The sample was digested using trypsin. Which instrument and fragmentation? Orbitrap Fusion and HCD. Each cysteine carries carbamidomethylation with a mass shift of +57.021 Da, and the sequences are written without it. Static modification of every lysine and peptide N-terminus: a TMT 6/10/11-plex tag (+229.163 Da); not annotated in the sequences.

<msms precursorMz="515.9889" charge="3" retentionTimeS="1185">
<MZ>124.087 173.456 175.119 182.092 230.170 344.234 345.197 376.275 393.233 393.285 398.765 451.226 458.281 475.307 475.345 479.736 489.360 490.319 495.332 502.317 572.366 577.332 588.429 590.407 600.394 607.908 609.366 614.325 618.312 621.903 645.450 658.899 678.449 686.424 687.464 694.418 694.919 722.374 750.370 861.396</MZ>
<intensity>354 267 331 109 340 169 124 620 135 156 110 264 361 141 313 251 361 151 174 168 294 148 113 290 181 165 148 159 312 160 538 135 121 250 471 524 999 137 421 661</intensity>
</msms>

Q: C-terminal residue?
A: It is arginine (R).

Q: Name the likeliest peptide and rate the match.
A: VKVFGPGVER
Posterior probability: 99%

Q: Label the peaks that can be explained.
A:
175.119 y1
614.325 y6
609.366 y9²⁺
393.285 b3²⁺
495.332 b5²⁺
572.366 b7²⁺
621.903 b8²⁺
686.424 b9²⁺
230.170 intact tag

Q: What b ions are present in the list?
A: b3, b5, b7, b8 and b9.